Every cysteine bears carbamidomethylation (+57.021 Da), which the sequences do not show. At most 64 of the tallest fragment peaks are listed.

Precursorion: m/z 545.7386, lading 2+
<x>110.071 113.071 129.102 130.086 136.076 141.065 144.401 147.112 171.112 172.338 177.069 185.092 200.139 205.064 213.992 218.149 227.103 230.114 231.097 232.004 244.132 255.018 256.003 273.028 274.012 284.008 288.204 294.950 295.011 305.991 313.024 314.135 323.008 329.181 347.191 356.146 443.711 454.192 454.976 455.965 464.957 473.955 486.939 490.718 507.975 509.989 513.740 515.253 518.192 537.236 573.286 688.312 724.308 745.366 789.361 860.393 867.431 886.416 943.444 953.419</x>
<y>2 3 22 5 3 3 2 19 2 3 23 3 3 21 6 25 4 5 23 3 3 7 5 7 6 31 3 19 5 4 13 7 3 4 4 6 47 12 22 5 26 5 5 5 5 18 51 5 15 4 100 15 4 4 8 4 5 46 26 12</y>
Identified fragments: 147.11 is y1 +K, 218.15 is y2 +A, 347.19 is y3 +E, 573.29 is y5 +PE, 688.31 is y6 +D, 789.36 is y7 +T, 886.42 is y8 +P, 443.71 is y8(2+), 943.44 is y9 +G, 205.06 is b2 +M[+15.9949]G, 518.19 is b5 +PTD, 129.10 is y1-H2O, 130.09 is y1-NH3, 200.14 is y2-H2O, 329.18 is y3-H2O, 141.07 is b2-CH4SO, 454.19 is b5-CH4SO, 177.07 is a2, 513.74 is precursor-CH4SO(2+), 227.10 is internal PE, 314.14 is internal PTD, 356.15 is internal PEE
Candidate: M[+15.9949]GPTDPEEAK (high, 99%)
Modified residues: oxidation on M1
Chemical formula: C44H71N11O19S
Monoisotopic mass: 1089.4648 Da
Matched intensity: 62%
Bonds covered: 8 of 9
Protein: Thioredoxin domain-containing protein 3 (NME8, Q8N427)
Organism: Homo sapiens
Residues whose order the peaks leave open: P6-E7

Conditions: The sample is from Homo sapiens. Fragmentation technique: HCD.